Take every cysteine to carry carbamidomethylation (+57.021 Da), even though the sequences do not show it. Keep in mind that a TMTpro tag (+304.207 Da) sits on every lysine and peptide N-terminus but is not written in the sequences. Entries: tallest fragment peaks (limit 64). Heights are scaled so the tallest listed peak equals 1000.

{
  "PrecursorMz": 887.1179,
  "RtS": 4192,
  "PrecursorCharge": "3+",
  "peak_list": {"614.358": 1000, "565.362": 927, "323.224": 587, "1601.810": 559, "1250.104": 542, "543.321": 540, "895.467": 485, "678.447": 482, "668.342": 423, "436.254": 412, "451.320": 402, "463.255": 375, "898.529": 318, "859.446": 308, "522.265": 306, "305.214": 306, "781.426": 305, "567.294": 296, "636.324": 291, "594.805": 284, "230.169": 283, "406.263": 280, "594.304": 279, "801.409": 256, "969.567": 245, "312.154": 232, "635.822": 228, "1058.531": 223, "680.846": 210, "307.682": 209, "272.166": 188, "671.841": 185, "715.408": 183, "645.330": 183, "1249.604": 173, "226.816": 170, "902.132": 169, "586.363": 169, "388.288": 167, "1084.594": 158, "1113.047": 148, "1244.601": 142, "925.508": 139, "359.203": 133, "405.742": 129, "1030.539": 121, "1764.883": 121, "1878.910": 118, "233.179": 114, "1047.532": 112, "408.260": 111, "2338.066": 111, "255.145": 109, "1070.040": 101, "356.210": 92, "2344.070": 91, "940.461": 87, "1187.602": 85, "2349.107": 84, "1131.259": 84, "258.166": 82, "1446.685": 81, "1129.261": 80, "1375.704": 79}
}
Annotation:
- 359.203: y3+ +SPR
- 522.265: y4+ +Y
- 1375.704: y8+
- 1601.810: y10+ +PE
- 801.409: y10++
- 1764.883: y11+ +Y
- 1878.910: y12+ +N
- 436.254: b1+ +M
- 567.294: b2+ +M
- 668.342: b3+ +T
- 781.426: b4+ +L
- 895.467: b5+ +N
- 1058.531: b6+ +Y
- 255.145: y2-NH3+
- 408.260: a1+
- 1030.539: a6+
- 305.214: cleaved tag
Peptide: MMTLNYPEEKYEYSPR
P(correct): 0.99
Could also be: nothing close
Monoisotopic mass: 2658.3319 Da | Cleavages seen: 9 of 15 | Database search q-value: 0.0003 | Protein match: NADH-quinone oxidoreductase subunit I (nuoI, Q6MIR9) | Protein positions: 39-54 | Measured neutral mass: 2658.332 Da

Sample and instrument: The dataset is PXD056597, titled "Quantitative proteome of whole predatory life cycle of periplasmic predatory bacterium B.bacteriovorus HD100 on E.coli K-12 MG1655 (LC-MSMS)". The sample under study is from Bdellovibrio bacteriovorus HD100. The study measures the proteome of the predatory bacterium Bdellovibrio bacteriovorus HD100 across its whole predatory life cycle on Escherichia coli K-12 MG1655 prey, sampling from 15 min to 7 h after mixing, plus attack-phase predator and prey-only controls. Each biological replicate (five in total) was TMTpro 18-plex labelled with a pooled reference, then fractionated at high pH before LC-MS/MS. Sample details: strain: HD100 and K-12 MG1655; material: cell pellet; genotype: wild type; medium: Ca/HEPES buffer. Enzyme used for proteolysis: trypsin. Acquisition instrument: Orbitrap Fusion Lumos.